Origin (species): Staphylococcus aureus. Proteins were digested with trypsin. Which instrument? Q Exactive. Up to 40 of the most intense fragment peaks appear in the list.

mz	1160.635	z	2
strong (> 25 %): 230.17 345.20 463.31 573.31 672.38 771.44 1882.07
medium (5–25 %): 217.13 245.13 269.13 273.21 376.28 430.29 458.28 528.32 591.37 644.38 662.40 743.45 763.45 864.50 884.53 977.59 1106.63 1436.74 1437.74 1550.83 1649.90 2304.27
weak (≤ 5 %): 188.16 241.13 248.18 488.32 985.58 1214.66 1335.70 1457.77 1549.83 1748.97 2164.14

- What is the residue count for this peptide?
  Its length is 17 residues.

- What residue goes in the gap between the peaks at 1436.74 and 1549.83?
  Difference 113.09, in line with leucine or isoleucine (L/I) (residue mass 113.08).

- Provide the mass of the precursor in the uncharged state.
  The m/z less the proton mass (1.00728), all multiplied by 2, is 2319.255 Da.

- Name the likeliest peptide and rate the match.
  [TMT6plex]-DIDVVITNDELTTAQSK[TMT6plex]
ID confidence: near certain, 99%

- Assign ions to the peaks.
  230.17 [whole tag], 345.20 [b1], 376.28 [y1], 430.29 [a2], 458.28 [b2], 463.31 [y2], 573.31 [b3], 591.37 [y3], 644.38 [a4], 662.40 [y4], 672.38 [b4], 743.45 [a5], 763.45 [y5], 771.44 [b5], 864.50 [y6], 884.53 [b6], 977.59 [y7], 985.58 [b7], 1106.63 [y8], 1214.66 [b9], 1335.70 [y10], 1436.74 [y11], 1549.83 [y12]

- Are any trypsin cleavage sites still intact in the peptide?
  There are none.